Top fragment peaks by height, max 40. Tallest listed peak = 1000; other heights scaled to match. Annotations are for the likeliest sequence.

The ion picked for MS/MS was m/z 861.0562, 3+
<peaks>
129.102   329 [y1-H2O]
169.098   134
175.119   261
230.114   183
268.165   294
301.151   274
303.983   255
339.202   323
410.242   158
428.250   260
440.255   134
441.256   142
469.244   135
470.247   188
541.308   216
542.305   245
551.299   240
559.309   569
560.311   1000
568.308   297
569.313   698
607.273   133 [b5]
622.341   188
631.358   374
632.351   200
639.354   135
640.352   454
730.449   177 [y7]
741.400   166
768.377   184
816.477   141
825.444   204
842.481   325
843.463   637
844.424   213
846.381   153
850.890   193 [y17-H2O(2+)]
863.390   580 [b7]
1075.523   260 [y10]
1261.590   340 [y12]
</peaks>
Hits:
- FTDKDQQPSGSEGEDDDAEAALKK [60%]
Measured neutral mass: 2580.147 Da

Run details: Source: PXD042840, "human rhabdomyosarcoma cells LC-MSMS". The sample analysed here came from Homo sapiens. Sample details: strain: RD cell line; EV-A71 strain H; material: cells; medium: DMEM with 2% FBS; treatment: EV-A71 infection + vehicle (PBS); dose: MOI 0.01; time: 24 h. Enzyme used for proteolysis: trypsin. MS instrument: Q Exactive HF | fragmentation: HCD.